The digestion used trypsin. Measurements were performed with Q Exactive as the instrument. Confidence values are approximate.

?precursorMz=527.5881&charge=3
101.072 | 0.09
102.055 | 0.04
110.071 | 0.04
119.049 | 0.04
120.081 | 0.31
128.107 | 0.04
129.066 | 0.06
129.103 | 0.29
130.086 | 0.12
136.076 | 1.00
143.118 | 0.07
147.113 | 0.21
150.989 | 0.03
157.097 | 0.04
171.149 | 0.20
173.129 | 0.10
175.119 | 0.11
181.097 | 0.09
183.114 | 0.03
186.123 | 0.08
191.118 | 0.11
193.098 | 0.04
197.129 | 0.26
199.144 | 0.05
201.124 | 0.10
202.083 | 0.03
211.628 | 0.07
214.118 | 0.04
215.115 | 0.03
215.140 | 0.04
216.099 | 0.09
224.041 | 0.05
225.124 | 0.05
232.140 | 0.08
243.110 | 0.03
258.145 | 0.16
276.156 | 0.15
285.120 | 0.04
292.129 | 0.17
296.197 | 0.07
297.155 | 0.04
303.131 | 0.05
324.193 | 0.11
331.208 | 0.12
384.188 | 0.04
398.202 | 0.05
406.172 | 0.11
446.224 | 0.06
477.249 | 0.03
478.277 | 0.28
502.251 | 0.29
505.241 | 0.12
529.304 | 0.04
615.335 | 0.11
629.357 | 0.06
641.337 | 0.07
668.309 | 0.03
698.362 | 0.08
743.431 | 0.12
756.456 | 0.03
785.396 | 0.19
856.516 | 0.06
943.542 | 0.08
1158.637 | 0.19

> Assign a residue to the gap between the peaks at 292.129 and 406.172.
The gap is 114.043, which matches asparagine (N), residue mass 114.043.

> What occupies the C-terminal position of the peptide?
R, that is, arginine.

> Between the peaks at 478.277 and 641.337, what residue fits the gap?
The step is 163.060; tyrosine (Y) has residue mass 163.063 and matches it.

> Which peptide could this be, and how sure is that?
#1 YQNVYQSGYFVGR, very high

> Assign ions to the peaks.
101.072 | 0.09 immonium Q
102.055 | 0.04 ?
110.071 | 0.04 ?
119.049 | 0.04 ?
120.081 | 0.31 immonium F
128.107 | 0.04 ?
129.066 | 0.06 ?
129.103 | 0.29 ?
130.086 | 0.12 ?
136.076 | 1.00 immonium Y
143.118 | 0.07 ?
147.113 | 0.21 ?
150.989 | 0.03 ?
157.097 | 0.04 ?
171.149 | 0.20 ?
173.129 | 0.10 ?
175.119 | 0.11 y1
181.097 | 0.09 ?
183.114 | 0.03 ?
186.123 | 0.08 ?
191.118 | 0.11 ?
193.098 | 0.04 ?
197.129 | 0.26 ?
199.144 | 0.05 ?
201.124 | 0.10 ?
202.083 | 0.03 ?
211.628 | 0.07 ?
214.118 | 0.04 ?
215.115 | 0.03 y2-NH3
215.140 | 0.04 ?
216.099 | 0.09 ?
224.041 | 0.05 ?
225.124 | 0.05 ?
232.140 | 0.08 y2
243.110 | 0.03 ?
258.145 | 0.16 ?
276.156 | 0.15 ?
285.120 | 0.04 ?
292.129 | 0.17 b2
296.197 | 0.07 ?
297.155 | 0.04 ?
303.131 | 0.05 ?
324.193 | 0.11 ?
331.208 | 0.12 y3
384.188 | 0.04 ?
398.202 | 0.05 ?
406.172 | 0.11 b3
446.224 | 0.06 ?
477.249 | 0.03 a4
478.277 | 0.28 y4
502.251 | 0.29 ?
505.241 | 0.12 b4
529.304 | 0.04 ?
615.335 | 0.11 ?
629.357 | 0.06 ?
641.337 | 0.07 y5
668.309 | 0.03 b5
698.362 | 0.08 y6
743.431 | 0.12 ?
756.456 | 0.03 ?
785.396 | 0.19 y7
856.516 | 0.06 ?
943.542 | 0.08 ?
1158.637 | 0.19 ?

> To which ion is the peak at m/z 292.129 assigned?
m/z 292.129 represents b2, namely the first 2 residues (YQ), charge 1+.

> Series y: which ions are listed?
y1, y2, y3, y4, y5, y6 and y7.

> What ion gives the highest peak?
Peak m/z 136.076 -> immonium Y: the immonium ion of tyrosine.